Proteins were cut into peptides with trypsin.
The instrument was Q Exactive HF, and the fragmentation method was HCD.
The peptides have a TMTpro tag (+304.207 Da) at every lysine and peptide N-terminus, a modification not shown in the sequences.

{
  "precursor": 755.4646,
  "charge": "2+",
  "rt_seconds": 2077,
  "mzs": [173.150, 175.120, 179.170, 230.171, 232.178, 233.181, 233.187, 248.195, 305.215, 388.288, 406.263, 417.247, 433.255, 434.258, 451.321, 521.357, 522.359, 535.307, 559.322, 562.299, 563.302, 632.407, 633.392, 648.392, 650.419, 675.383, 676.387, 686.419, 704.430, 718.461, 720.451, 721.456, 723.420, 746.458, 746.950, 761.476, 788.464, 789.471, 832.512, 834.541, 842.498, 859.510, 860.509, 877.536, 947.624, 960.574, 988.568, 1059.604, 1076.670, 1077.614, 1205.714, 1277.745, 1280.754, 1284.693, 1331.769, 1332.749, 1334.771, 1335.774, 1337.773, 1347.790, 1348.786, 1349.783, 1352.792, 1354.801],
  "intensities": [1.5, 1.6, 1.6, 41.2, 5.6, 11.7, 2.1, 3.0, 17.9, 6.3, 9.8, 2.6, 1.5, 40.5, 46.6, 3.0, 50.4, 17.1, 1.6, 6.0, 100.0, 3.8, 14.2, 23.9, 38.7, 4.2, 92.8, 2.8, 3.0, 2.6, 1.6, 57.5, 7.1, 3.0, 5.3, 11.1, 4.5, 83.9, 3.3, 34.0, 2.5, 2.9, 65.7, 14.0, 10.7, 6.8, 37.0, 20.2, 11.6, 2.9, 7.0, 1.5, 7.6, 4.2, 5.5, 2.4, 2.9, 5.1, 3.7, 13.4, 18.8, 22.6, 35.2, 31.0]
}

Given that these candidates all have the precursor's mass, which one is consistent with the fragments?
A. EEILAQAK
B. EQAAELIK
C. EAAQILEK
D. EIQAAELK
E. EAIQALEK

Candidate A.

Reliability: 0.99
Fragment assignments:
- y1, 451.32
- y2, 522.36
- y3, 650.42
- y4, 721.46
- y5, 834.54
- y6, 947.62
- y7, 1076.67
- b1, 434.26
- b2, 563.30
- b3, 676.39
- b4, 789.47
- b5, 860.51
- b6, 988.57
- b7, 1059.60
- y3-H2O, 632.41
- y3-NH3, 633.39
- y4-NH3, 704.43
- b5-H2O, 842.50
- a1, 406.26
- a2, 535.31
- a3, 648.39
- a4, 761.48
- a5, 832.51
- a6, 960.57
- prec-H2O 2+, 746.46
- prec-NH3 2+, 746.95
- intact tag, 305.22